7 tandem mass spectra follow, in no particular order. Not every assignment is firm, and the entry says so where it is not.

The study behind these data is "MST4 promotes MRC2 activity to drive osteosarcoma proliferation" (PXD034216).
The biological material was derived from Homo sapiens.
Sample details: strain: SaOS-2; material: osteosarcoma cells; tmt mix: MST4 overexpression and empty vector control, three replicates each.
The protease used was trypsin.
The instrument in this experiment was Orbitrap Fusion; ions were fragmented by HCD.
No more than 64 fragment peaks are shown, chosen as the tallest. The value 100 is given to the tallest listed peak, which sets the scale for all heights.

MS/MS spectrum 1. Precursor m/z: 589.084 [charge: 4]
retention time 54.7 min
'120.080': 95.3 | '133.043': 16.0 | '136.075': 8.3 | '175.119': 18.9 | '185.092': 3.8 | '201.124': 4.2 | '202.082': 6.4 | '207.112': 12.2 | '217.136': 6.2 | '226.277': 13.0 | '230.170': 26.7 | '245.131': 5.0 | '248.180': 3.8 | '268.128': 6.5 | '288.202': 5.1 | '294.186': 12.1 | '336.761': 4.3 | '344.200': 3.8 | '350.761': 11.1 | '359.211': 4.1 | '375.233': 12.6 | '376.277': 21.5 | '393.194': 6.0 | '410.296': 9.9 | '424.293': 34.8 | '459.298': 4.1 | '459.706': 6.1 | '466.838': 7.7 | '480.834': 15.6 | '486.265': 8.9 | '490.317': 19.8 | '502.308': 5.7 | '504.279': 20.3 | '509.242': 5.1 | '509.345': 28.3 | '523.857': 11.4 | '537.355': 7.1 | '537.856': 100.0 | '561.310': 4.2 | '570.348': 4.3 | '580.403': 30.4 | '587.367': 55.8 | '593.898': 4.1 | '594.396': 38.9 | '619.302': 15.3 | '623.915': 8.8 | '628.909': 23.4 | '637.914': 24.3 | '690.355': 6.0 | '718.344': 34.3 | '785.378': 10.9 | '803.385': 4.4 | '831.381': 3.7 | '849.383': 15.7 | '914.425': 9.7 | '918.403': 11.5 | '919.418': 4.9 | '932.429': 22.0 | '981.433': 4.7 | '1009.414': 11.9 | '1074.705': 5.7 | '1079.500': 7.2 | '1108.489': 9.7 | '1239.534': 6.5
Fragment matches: 175.119 [y_1] | 288.202 [y_2] | 375.233 [y_3] | 504.279 [y_4] | 619.302 [y_5] | 803.385 [y_7] | 932.429 [y_8] | 1079.500 [y_9] | 350.761 [b_2++] | 424.293 [b_3++] | 480.834 [b_4++] | 509.345 [b_5++] | 1074.705 [b_6] | 537.856 [b_6++] | 594.396 [b_7++] | 637.914 [b_8++] | 486.265 [y_4-H2O] | 785.378 [y_7-H2O] | 393.194 [y_7-H2O++] | 914.425 [y_8-H2O] | 628.909 [b_8-H2O++] | 185.092 [int(T(-18.01)T)] | 201.124 [int(LS)] | 120.080 [immonium F] | 230.170 [intact tag]
Possible sequences:
  (+229.16)-K(+229.16)LFIGGLSFET(-18.01)TDESLR (prob. 0.45)
  (+229.16)-K(+229.16)LFIGGLSFETT(-18.01)DESLR (prob. 0.45)
The peaks do not settle the modification site.

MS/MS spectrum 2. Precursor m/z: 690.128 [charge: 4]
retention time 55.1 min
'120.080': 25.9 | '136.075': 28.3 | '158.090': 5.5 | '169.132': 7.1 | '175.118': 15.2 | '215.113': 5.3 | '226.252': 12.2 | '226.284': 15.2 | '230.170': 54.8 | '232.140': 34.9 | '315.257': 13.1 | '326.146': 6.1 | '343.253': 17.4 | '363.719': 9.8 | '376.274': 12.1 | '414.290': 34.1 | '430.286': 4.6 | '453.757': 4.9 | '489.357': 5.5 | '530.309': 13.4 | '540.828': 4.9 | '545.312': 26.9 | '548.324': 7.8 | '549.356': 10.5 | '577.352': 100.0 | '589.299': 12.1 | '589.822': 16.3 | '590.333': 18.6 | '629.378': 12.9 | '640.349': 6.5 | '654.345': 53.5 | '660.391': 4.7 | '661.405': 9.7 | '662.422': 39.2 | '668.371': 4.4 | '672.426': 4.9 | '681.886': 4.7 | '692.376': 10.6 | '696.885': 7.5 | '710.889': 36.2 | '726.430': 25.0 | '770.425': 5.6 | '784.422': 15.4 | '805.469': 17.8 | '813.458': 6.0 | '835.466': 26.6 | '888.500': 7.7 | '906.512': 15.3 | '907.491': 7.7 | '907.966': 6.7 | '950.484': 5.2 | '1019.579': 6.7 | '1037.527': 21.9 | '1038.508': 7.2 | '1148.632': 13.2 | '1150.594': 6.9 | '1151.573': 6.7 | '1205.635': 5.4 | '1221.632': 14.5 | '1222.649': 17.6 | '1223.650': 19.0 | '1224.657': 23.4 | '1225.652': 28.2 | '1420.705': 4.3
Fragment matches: 376.274 [y_1] | 530.309 [y_3] | 629.378 [y_4] | 726.430 [y_5] | 363.719 [y_5++] | 813.458 [y_6] | 589.822 [b_6++] | 654.345 [b_7++] | 710.889 [b_8++] | 784.422 [b_9++] | 907.966 [b_11-NH3++] | 120.080 [immonium F] | 136.075 [immonium Y] | 230.170 [intact tag]
Possible sequences:
  (+229.16)-DK(+229.16)PTYDEIFYTLSPVN(-17.03)GK(+229.16) (prob. 0.70)

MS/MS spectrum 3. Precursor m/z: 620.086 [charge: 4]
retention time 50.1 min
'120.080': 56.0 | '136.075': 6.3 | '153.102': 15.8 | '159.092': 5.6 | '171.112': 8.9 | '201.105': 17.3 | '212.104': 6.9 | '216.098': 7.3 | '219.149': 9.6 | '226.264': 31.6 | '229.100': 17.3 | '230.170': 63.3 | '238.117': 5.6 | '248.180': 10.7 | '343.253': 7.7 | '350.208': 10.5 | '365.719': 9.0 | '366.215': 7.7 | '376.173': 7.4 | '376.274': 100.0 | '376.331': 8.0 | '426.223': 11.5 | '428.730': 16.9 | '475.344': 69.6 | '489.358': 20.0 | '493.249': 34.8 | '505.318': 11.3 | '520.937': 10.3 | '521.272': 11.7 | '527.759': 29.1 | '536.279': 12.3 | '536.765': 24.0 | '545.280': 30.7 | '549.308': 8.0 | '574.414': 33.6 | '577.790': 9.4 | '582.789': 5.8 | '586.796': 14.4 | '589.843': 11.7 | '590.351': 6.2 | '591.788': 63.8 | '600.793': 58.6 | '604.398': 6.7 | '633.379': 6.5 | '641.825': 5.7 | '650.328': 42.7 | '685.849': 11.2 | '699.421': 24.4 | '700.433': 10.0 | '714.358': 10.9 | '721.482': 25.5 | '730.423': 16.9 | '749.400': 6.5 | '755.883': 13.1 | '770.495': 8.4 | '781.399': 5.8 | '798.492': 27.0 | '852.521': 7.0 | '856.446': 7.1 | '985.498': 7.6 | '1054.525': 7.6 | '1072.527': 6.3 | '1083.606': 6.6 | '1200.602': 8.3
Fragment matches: 376.274 [y_1] | 475.344 [y_2] | 574.414 [y_3] | 721.482 [y_4] | 852.521 [y_5] | 589.843 [y_9++] | 856.446 [b_5] | 428.730 [b_5++] | 985.498 [b_6] | 493.249 [b_6++] | 1072.527 [b_7] | 536.765 [b_7++] | 1200.602 [b_8] | 600.793 [b_8++] | 650.328 [b_9++] | 685.849 [b_10++] | 714.358 [b_11++] | 1054.525 [b_7-H2O] | 527.759 [b_7-H2O++] | 591.788 [b_8-H2O++] | 641.825 [b_9-NH3++] | 755.883 [b_12-H2O++] | 171.112 [int(VA)] | 201.105 [int(PM-CO)] | 216.098 [int(SQ)] | 229.100 [int(PM)] | 120.080 [immonium F] | 230.170 [intact tag]
Possible sequences:
  (+229.16)-GH(+57.02)VFEESQVAGTPMFVVK(+229.16) (prob. 0.70)

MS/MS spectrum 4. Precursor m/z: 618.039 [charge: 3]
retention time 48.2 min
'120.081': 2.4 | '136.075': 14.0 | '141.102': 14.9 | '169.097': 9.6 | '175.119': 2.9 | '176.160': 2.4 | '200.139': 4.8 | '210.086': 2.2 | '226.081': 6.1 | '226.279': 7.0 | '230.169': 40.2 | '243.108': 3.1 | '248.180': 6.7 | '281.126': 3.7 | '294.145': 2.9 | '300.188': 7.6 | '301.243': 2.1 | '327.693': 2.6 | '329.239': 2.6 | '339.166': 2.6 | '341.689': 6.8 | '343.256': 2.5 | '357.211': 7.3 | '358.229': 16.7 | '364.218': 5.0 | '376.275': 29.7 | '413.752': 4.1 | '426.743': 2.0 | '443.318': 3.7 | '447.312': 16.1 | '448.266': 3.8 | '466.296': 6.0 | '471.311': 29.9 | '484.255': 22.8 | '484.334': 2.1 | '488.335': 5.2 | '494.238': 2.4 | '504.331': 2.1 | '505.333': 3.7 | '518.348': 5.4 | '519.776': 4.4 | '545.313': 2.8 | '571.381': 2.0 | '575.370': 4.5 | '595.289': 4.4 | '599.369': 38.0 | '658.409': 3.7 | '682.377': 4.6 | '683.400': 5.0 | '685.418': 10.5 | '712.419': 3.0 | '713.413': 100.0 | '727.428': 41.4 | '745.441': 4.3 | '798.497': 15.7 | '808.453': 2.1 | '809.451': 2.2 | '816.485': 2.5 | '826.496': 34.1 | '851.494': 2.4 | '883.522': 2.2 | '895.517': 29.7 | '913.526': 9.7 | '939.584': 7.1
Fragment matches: 376.275 [y_1] | 447.312 [y_2] | 518.348 [y_3] | 575.370 [y_4] | 658.409 [y_5] | 745.441 [y_6] | 913.526 [y_8] | 358.229 [b_2] | 471.311 [b_3] | 599.369 [b_4] | 713.413 [b_5] | 826.496 [b_6] | 939.584 [b_7] | 727.428 [y_6-H2O] | 364.218 [y_6-H2O++] | 895.517 [y_8-H2O] | 448.266 [y_8-H2O++] | 443.318 [a_3] | 685.418 [a_5] | 798.497 [a_6] | 141.102 [int(PA-CO)] | 169.097 [int(PA)] | 243.108 [int(QN)] | 339.166 [int(PAST(-18.01))] | 230.169 [intact tag]
Possible sequences:
  (+229.16)-GALQNIIPAST(-18.01)GAAK(+229.16) (prob. 0.70)
  (+229.16)-GALQNIIPAS(-18.01)TGAAK(+229.16) (prob. 0.20)
The peaks do not settle the modification site.

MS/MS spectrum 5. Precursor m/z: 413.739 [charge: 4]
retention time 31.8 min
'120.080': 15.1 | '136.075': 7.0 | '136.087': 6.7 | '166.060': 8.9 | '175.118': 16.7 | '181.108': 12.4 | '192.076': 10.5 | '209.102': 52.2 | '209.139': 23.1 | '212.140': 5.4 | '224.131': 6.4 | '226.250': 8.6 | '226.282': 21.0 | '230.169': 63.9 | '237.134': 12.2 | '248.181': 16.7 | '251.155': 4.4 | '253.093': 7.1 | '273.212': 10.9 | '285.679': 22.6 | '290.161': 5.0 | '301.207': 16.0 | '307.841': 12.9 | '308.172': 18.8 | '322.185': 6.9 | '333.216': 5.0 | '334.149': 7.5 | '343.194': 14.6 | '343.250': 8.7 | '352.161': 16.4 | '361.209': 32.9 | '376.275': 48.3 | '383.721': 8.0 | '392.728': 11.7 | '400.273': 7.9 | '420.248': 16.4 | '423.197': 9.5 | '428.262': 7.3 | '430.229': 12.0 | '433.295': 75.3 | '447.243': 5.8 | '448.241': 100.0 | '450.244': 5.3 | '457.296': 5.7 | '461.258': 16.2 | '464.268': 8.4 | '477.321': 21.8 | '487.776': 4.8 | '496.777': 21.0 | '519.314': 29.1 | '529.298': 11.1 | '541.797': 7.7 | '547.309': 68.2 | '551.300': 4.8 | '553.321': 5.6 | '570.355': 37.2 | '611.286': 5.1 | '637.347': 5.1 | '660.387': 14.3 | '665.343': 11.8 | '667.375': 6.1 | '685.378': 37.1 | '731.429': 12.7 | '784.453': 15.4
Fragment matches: 376.275 [y_1] | 433.295 [y_2] | 570.355 [y_3] | 285.679 [y_3++] | 685.378 [y_4] | 343.194 [y_4++] | 784.453 [y_5] | 392.728 [y_5++] | 461.258 [y_6++] | 307.841 [y_6+++] | 496.777 [y_7++] | 553.321 [y_8++] | 361.209 [b_1] | 448.241 [b_2] | 547.309 [b_3] | 660.387 [b_4] | 731.429 [b_5] | 541.797 [b_8++] | 667.375 [y_4-H2O] | 383.721 [y_5-H2O++] | 487.776 [y_7-H2O++] | 430.229 [b_2-H2O] | 529.298 [b_3-H2O] | 333.216 [a_1] | 420.248 [a_2] | 519.314 [a_3] | 181.108 [int(AH-CO)] | 209.102 [int(AH)] | 209.139 [int(HV-CO)] | 237.134 [int(HV)] | 253.093 [int(DH)] | 308.172 [int(AHV)] | 322.185 [int(IAH)] | 352.161 [int(HVD)] | 423.197 [int(AHVD)] | 230.169 [intact tag]
Possible sequences:
  (+229.16)-MSVIAHVDHGK(+229.16) (prob. 0.99)

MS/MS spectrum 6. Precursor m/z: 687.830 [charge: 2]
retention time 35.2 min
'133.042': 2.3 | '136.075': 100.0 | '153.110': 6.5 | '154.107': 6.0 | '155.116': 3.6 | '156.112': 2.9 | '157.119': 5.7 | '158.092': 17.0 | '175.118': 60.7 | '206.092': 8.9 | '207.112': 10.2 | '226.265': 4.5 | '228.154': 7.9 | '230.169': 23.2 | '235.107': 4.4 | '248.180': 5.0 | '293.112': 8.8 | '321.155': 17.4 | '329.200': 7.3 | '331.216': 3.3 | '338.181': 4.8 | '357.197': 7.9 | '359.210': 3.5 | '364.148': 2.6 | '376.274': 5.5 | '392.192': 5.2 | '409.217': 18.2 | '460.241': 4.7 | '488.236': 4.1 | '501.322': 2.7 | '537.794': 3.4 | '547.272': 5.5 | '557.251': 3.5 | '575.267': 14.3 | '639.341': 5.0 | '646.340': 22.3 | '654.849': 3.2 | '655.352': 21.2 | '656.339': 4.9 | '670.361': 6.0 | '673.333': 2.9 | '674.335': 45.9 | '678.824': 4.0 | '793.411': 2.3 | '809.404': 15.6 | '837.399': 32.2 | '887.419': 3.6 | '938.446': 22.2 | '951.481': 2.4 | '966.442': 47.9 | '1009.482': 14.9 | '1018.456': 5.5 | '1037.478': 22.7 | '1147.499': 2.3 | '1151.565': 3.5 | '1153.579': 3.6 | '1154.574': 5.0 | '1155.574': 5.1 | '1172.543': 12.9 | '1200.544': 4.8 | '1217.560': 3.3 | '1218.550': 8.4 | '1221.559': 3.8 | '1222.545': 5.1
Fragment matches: 175.118 [y_1] | 338.181 [y_2] | 409.217 [y_3] | 887.419 [y_7] | 488.236 [b_2] | 575.267 [b_3] | 674.335 [b_4] | 837.399 [b_5] | 966.442 [b_6] | 1037.478 [b_7] | 1200.544 [b_8] | 158.092 [y_1-NH3] | 321.155 [y_2-NH3] | 392.192 [y_3-NH3] | 460.241 [a_2] | 547.272 [a_3] | 646.340 [a_4] | 809.404 [a_5] | 938.446 [a_6] | 1009.482 [a_7] | 1172.543 [a_8] | 678.824 [parent-H2O++] | 207.112 [int(AY-CO)] | 235.107 [int(AY)] | 293.112 [int(YE)] | 364.148 [int(YEA)] | 136.075 [immonium Y] | 230.169 [intact tag]
Possible sequences:
  (+229.16)-E(-18.01)M(+15.99)SVYEAYR (prob. 0.65)
  (+229.16)-EM(+15.99)S(-18.01)VYEAYR (prob. 0.25)
The peaks do not settle the modification site.

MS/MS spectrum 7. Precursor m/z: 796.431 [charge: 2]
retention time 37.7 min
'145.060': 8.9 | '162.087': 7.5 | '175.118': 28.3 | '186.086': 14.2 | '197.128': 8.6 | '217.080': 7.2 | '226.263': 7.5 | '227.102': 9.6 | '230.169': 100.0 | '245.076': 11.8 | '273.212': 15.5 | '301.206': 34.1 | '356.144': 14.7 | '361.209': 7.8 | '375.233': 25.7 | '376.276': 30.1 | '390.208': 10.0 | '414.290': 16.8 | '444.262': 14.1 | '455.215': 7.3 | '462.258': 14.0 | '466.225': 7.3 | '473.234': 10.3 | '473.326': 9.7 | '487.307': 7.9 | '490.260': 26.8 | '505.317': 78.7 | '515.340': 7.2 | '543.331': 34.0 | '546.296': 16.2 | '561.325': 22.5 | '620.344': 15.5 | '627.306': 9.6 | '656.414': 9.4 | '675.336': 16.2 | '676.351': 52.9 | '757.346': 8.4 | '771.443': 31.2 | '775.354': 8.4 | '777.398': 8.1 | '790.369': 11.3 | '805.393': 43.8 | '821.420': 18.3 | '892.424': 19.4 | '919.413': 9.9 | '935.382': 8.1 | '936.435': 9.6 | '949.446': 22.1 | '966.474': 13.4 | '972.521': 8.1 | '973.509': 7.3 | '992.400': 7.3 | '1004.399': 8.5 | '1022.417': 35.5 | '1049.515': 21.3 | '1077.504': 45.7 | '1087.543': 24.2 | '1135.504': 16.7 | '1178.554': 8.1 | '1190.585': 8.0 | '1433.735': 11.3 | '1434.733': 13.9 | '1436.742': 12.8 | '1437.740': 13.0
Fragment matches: 376.276 [y_1] | 505.317 [y_2] | 620.344 [y_3] | 821.420 [y_5] | 936.435 [y_6] | 1049.515 [y_7] | 1178.554 [y_8] | 301.206 [b_1] | 414.290 [b_2] | 543.331 [b_3] | 656.414 [b_4] | 771.443 [b_5] | 972.521 [b_7] | 1087.543 [b_8] | 487.307 [y_2-H2O] | 919.413 [y_6-NH3] | 273.212 [a_1] | 515.340 [a_3] | 230.169 [intact tag]
Possible sequences:
  (+229.16)-ALELDSNN(+0.98)EK(+229.16) (prob. 0.99)